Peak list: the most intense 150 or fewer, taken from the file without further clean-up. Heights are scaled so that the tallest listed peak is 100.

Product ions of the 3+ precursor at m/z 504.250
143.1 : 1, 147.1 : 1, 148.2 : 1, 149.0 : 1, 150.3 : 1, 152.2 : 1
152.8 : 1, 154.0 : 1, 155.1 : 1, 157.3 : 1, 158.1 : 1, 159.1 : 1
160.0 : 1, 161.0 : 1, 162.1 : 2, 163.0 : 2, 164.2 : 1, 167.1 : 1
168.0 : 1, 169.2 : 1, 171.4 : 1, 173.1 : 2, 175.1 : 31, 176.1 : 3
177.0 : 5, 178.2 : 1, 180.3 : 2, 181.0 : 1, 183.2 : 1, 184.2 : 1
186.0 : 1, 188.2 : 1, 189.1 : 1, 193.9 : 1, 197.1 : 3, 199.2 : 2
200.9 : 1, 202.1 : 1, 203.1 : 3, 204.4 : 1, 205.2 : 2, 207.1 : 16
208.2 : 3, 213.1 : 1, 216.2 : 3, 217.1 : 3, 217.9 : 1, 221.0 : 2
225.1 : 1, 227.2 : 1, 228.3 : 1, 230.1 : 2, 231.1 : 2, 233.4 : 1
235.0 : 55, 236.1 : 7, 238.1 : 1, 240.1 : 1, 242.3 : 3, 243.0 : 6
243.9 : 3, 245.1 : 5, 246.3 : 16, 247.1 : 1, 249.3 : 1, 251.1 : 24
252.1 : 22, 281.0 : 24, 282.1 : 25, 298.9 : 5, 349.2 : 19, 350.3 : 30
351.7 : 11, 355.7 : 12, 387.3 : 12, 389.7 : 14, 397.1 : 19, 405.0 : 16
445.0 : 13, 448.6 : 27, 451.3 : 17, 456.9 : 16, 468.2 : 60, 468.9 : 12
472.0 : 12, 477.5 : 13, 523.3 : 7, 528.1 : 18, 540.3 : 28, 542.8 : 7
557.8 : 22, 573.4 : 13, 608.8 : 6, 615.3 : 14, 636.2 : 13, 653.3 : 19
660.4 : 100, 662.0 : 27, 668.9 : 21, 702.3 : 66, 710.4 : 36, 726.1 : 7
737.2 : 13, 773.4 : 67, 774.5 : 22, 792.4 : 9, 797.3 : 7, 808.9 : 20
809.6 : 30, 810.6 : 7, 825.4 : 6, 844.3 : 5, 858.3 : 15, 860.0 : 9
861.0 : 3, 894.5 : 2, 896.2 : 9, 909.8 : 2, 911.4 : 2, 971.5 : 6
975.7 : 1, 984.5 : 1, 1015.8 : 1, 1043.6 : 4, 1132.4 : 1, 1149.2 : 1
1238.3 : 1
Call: LGANAILGVSM[Oxidation]AC[Trioxidation]AR - 90%
PTMs: oxidation on M11 and trioxidation on C13
Formula: C60H107N19O22S2
Share of listed intensity explained: 39%
Backbone bonds with an ion: 10 of 14
Protein's organism: Bacillus subtilis
Precursor neutral mass: 1509.728 Da
Assigned peaks:
- 175.1: y1
- 235.0: y4^2
- 242.3: b3
- 351.7: y6^2
- 355.7: b8^2
- 397.1: y3
- 468.2: y4
- 523.3: b6-NH3
- 540.3: b6
- 542.8: y10^2
- 557.8: b12^2
- 615.3: y5
- 653.3: b7
- 662.0: y13-H2O^2
- 668.9: b14^2
- 702.3: y6
- 710.4: b8
- 809.6: b9
- 810.6: b9+i
- 858.3: y8
- 971.5: y9
- 1043.6: b11

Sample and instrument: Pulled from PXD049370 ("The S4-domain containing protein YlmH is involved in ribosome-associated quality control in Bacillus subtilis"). The sample was taken from Bacillus subtilis subsp. subtilis str. 168. Sample details: strain: 168; material: cells; medium: LB; extract: anti-FLAG affinity pull-down, in-gel tryptic digest. Protein digestion was performed with trypsin. Instrument: Q Exactive Plus. Fragment tolerance: 0.5 m/z.